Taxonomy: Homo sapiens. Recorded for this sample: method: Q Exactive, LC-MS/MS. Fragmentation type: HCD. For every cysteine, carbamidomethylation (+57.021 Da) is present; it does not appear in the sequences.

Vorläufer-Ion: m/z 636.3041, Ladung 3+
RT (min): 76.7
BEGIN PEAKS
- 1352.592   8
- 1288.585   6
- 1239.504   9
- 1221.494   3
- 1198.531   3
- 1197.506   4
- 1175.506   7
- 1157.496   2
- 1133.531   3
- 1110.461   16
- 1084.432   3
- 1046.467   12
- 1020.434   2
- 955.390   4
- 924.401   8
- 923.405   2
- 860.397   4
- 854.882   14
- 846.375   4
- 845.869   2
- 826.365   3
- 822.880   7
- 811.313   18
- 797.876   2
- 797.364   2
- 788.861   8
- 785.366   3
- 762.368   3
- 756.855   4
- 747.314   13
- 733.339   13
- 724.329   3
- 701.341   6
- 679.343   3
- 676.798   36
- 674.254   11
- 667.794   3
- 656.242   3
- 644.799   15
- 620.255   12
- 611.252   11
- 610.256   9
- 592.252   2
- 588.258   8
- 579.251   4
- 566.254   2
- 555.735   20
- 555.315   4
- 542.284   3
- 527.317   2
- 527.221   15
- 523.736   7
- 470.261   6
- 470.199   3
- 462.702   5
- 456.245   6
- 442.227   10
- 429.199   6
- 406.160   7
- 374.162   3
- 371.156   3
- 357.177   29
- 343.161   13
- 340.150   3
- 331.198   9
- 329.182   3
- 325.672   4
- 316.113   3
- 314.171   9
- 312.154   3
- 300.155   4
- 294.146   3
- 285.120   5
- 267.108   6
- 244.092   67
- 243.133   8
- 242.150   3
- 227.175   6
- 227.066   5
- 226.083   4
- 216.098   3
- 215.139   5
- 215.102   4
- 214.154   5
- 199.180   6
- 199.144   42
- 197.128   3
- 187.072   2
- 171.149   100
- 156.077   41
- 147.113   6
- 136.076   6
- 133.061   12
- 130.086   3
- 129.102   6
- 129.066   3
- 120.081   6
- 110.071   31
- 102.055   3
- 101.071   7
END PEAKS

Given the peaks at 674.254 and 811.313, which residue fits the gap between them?
The gap equals 137.059 and corresponds to histidine (H), which has a residue mass of 137.059.

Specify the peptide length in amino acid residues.
The peptide is 17 residues long.

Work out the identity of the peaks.
156.077 -> y1 | 285.120 -> y2 | 470.199 -> y4 | 527.221 -> y5 | 674.254 -> y6 | 811.313 -> y7 | 406.160 -> y7++ | 924.401 -> y8 | 462.702 -> y8++ | 1110.461 -> y10 | 555.735 -> y10++ | 1239.504 -> y11 | 620.255 -> y11++ | 1352.592 -> y12 | 676.798 -> y12++ | 733.339 -> y13++ | 797.364 -> y14++ | 854.882 -> y15++ | 199.144 -> b2 | 314.171 -> b3 | 442.227 -> b4 | 555.315 -> b5 | 267.108 -> y2-H2O | 610.256 -> y6-CH4SO | 656.242 -> y6-H2O | 747.314 -> y7-CH4SO | 374.162 -> y7-CH4SO++ | 860.397 -> y8-CH4SO | 1046.467 -> y10-CH4SO | 523.736 -> y10-CH4SO++ | 1175.506 -> y11-CH4SO | 1221.494 -> y11-H2O | 588.258 -> y11-CH4SO++ | 611.252 -> y11-H2O++ | 1288.585 -> y12-CH4SO | 644.799 -> y12-CH4SO++ | 667.794 -> y12-H2O++ | 701.341 -> y13-CH4SO++ | 724.329 -> y13-H2O++ | 788.861 -> y14-NH3++ | 822.880 -> y15-CH4SO++ | 845.869 -> y15-H2O++ | 846.375 -> y15-NH3++ | 171.149 -> a2 | 527.317 -> a5 | 187.072 -> int(EG) | 199.180 -> int(IL-CO) | 214.154 -> int(QI-CO) | 215.102 -> int(VD) | 215.139 -> int(LE-CO) | 216.098 -> int(DQ-CO) | 227.175 -> int(IL) | 242.150 -> int(QI) | 243.133 -> int(LE) | 244.092 -> int(DQ) | 300.155 -> int(LEG) | 316.113 -> int(EGE) | 343.161 -> int(VDQ) | 357.177 -> int(DQI) | 429.199 -> int(LEGE) | 456.245 -> int(VDQI) | 470.261 -> int(DQIL) | 101.071 -> immonium Q | 102.055 -> immonium E | 110.071 -> immonium H

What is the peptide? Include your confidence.
VVDQILEGEIHM[Oxidation]GGQEH 99%

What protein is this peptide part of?
Aldehyde oxidase (AOX1, Q06278), residues 734 to 750.